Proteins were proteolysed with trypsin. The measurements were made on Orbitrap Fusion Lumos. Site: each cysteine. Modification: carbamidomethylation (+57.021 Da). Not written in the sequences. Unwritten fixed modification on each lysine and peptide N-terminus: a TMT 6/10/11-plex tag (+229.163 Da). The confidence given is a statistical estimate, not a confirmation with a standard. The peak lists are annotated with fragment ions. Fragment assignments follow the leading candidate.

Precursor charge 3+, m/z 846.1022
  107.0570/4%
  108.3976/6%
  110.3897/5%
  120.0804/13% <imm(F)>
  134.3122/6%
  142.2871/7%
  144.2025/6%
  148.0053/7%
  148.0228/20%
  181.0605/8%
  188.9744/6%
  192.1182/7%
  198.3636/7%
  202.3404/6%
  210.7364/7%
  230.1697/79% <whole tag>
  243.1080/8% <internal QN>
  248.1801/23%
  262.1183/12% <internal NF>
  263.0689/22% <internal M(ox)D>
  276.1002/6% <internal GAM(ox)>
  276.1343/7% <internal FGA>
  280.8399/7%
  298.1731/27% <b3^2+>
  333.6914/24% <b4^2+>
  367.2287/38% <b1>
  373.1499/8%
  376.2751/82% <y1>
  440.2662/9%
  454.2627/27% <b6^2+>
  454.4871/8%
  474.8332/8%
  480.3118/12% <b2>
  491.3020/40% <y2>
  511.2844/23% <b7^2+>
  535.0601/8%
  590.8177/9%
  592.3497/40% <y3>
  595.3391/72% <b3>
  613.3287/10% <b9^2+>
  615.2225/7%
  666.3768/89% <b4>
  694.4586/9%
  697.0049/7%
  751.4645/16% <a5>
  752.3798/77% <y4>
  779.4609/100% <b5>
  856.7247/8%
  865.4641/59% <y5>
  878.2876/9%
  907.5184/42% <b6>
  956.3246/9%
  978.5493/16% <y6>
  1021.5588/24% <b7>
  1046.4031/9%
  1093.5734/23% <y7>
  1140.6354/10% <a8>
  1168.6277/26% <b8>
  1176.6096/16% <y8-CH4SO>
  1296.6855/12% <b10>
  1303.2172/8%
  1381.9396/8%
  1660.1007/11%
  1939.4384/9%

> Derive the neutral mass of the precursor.
2535.285 Da, calculated as (m/z − 1.00728) × 3.

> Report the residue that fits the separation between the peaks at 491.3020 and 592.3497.
Observed difference: 101.0477. Matching residue: threonine (T). Residue mass: 101.0477.

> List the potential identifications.
- HLDAIQNFGAM(ox)DILCTDK [99%]

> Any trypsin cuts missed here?
There are none.

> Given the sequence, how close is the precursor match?
The deviation from the calculated m/z of 846.1029 is -0.8 ppm.

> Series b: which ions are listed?
b1, b2, b3, b4, b5, b6, b7, b8, b9 and b10.

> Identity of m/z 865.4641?
You are looking at y5 at m/z 865.4641, which corresponds to the last 5 residues (LCTDK), charge 1+.